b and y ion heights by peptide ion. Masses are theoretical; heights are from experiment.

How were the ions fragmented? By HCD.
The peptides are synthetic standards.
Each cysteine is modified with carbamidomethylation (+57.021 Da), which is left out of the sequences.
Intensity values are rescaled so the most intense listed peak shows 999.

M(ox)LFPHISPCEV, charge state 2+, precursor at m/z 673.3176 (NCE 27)
118.086 345 y1
261.127 547 b2
408.195 481 b3
504.212 623 y4
550.257 320 b9++
842.423 999 b7
938.440 570 y8
1085.508 431 y9
1099.506 812 b9

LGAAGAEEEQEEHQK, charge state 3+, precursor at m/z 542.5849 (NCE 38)
147.113 195 y1
171.113 999 b2
242.150 424 b3
271.140 49 y4++
275.171 190 y2
313.187 61 b4
370.208 28 b5
412.230 445 y3
464.212 23 y7++
528.733 71 y8++
541.273 247 y4
593.255 83 y9++
628.773 102 y10++
657.284 250 y11++
670.315 283 y5
692.802 167 y12++
699.331 28 b8
728.321 20 y13++
756.832 53 y14++
798.374 231 y6
927.417 308 y7
1056.459 327 y8
1185.502 220 y9
1256.539 61 y10
1313.560 94 y11
1384.598 30 y12

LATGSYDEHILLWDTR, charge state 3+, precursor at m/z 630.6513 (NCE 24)
175.119 18 y1
185.128 320 b2
276.167 271 y2
286.176 51 b3
343.198 18 b4
391.194 25 y3
527.296 17 y8++
577.273 87 y4
591.817 86 y9++
649.330 32 y10++
690.357 85 y5
730.862 76 y11++
774.378 180 y12++
802.889 270 y13++
853.413 999 y14++
888.931 359 y15++
916.525 24 y7

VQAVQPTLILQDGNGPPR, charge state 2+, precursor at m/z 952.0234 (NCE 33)
175.119 23 y1
228.134 553 b2
299.171 910 b3
369.224 52 y3
398.240 193 b4
426.246 69 y4
526.298 58 b5
540.289 18 y5
597.310 307 y6
689.378 50 y13++
712.337 79 y7
837.483 6 b8
840.396 138 y8
953.480 306 y9
1066.564 189 y10
1179.648 68 y11
1280.696 69 y12
1377.749 999 y13
1505.807 191 y14
1604.875 37 y15
1675.913 30 y16

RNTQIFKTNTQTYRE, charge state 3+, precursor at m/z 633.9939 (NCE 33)
148.060 46 y1
250.632 121 b4++
271.151 33 b2
304.162 68 y2
307.174 34 b5++
372.199 61 b3
380.709 15 b6++
399.193 17 y6++
444.756 15 b7++
467.225 125 y3
495.280 356 b8++
500.258 667 b4
552.301 121 b9++
568.273 421 y4
570.786 202 y9++
602.825 48 b10++
613.342 999 b5
644.320 65 y10++
666.855 24 b11++
696.331 403 y5
700.862 14 y11++
760.410 919 b6
797.379 463 y6
815.415 13 y13++
888.505 368 b7
911.422 624 y7
989.553 22 b8
1012.469 802 y8
1103.596 18 b9
1140.564 204 y9
1287.633 88 y10

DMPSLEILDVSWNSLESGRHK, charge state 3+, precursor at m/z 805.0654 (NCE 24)
147.113 6 y1
247.075 272 b2
344.127 32 b3
431.159 27 b4
514.268 4 y9++
544.244 35 b5
584.326 19 y5
607.307 20 y10++
650.823 46 y11++
673.286 53 b6
700.357 56 y12++
713.369 14 y6
757.871 167 y13++
786.370 38 b7
814.413 264 y14++
870.955 259 y15++
899.454 22 b8
913.485 5 y8
935.476 380 y16++
992.018 158 y17++
1027.528 15 y9
1035.534 213 y18++
1084.061 999 y19++
1399.708 7 y12